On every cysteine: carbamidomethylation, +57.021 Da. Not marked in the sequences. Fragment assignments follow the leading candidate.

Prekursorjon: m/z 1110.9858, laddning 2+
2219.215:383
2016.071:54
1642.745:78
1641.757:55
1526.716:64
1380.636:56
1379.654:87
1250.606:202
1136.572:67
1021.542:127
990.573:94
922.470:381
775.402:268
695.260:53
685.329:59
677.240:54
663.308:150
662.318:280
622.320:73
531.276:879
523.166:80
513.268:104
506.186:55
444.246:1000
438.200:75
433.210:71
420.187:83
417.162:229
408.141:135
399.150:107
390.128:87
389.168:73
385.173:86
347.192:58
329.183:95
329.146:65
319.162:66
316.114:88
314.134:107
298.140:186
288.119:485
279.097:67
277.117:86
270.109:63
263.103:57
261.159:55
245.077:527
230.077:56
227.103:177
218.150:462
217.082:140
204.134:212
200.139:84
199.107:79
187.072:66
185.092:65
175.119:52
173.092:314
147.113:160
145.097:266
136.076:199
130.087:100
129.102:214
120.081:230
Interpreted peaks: 147.113 is y1 | 218.150 is y2 | 347.192 is y3 | 444.246 is y4 | 531.276 is y5 | 662.318 is y6 | 775.402 is y7 | 922.470 is y8 | 1021.542 is y9 | 1136.572 is y10 | 1250.606 is y11 | 1379.654 is y12 | 1526.716 is y13 | 1641.757 is y14 | 173.092 is b2 | 288.119 is b3 | 417.162 is b4 | 129.102 is y1-H2O | 130.087 is y1-NH3 | 200.139 is y2-H2O | 329.183 is y3-H2O | 513.268 is y5-H2O | 270.109 is b3-H2O | 399.150 is b4-H2O | 677.240 is b6-H2O | 145.097 is a2 | 389.168 is a4 | 185.092 is internal SP | 187.072 is internal AD | 199.107 is internal PE-CO | 217.082 is internal DE-CO | 227.103 is internal PE | 230.077 is internal ND | 245.077 is internal DE | 261.159 is internal FL | 263.103 is internal DF | 277.117 is internal FE | 279.097 is internal YD | 298.140 is internal PEA | 314.134 is internal SPE | 316.114 is internal ADE | 329.146 is internal NDV | 385.173 is internal SPEA | 390.128 is internal DEY-H2O | 408.141 is internal DEY | 506.186 is internal DFEN | 523.166 is internal DEYD | 120.081 is imm. F | 136.076 is imm. Y
First choice: TADEYDFENDVFLMSPEAK
Probability correct: 99%
Modified residues: none; Mass error: +0.1 ppm; Precursor neutral mass: 2219.957 Da

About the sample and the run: Species in the dataset: Spodoptera frugiperda and Trichoplusia ni. Recorded for this sample: strain: Sf21; material: cells; extract: tryptic peptides, high pH reversed-phase prefractionated; method: MaxQuant Andromeda peak list, HCD FTMS. Proteins were digested with trypsin. The peak lists were processed by MaxQuant, which moves fragments of known charge to their 1+ m/z.